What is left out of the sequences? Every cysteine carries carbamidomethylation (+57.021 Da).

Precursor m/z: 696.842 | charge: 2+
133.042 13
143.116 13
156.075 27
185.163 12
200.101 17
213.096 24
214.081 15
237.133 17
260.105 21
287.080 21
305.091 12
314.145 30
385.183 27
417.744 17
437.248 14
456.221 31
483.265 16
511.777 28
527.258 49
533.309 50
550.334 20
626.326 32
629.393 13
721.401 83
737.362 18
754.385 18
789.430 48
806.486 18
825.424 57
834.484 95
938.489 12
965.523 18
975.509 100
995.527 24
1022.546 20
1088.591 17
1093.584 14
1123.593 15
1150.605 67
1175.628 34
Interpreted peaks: y5 = 629.393, y6 = 789.430, y7 = 975.509, y8 = 1088.591, y9 = 1175.628, b3 = 305.091, b3-H2O = 287.080, imm(C(cam)) = 133.042
Peptide: GCSIWCVELIR, 0.99
Modified residues: only the fixed ones
Chemical formula: C60H97N17O17S2
Monoisotopic mass: 1391.6690 Da
Explained intensity: 22%
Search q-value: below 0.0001
Protein match: Queuosine 5'-phosphate N-glycosylase/hydrolase (QNG1, G3X8U3)
Location: 278-288
Taxon: Mus musculus
Precursor neutral mass: 1391.669 Da

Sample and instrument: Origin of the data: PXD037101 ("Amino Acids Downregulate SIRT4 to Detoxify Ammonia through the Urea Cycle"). The sample was sourced from Mus musculus. Sample conditions: material: liver; extract: carbamyl-lysine peptide immunoenrichment. Proteolytic enzyme: trypsin. Mass spectrometer: Orbitrap Fusion Lumos. Fragmentation method: HCD.